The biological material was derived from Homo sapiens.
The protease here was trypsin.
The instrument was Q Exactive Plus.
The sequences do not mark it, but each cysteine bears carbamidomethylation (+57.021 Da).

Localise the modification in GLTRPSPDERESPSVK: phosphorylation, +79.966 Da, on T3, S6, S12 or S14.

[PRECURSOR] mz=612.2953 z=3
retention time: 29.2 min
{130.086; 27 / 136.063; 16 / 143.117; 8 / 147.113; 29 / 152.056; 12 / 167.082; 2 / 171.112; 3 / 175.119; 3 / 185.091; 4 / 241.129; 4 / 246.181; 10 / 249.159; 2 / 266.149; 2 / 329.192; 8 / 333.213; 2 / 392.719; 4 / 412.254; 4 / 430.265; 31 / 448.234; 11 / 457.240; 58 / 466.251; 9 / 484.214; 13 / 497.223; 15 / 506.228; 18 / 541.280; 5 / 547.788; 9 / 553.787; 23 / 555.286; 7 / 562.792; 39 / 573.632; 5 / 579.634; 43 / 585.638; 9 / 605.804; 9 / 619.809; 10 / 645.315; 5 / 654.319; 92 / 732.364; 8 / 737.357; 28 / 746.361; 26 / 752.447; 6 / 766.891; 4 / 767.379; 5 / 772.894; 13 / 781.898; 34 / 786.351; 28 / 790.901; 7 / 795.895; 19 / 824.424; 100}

Position of the modification: S12. Written out: GLTRPSPDERES(+79.97)PSVK. y3 at 333.213 and y4 at 430.265 can be matched with the modification on S12, but not with it on S14. ion(s): y8²⁺ at 506.228, b11²⁺ at 619.809 and b8 at 824.424 | fits: S12 | does not fit: S6. The fragment evidence, y8²⁺ at 506.228, b11²⁺ at 619.809 and b8 at 824.424, agrees with S12 but not with T3.

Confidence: 0.99
Matched peaks: y1 (147.113) | y2 (246.181) | y3 (333.213) | y4 (430.265) | y8²⁺ (506.228) | b2 (171.112) | b8 (824.424) | b10²⁺ (555.286) | b11²⁺ (619.809) | y1-NH3 (130.086) | y4-H2O (412.254) | y7-H3PO4²⁺ (392.719) | y8-H3PO4²⁺ (457.240) | y8-H2O²⁺ (497.223) | b12-H3PO4²⁺ (654.319) | b14-H3PO4²⁺ (746.361) | b14-H2O²⁺ (786.351) | b15-H3PO4²⁺ (795.895) | a2 (143.117) | prec-H3PO4³⁺ (579.634) | int PS-H2O (167.082) | int PS (185.091)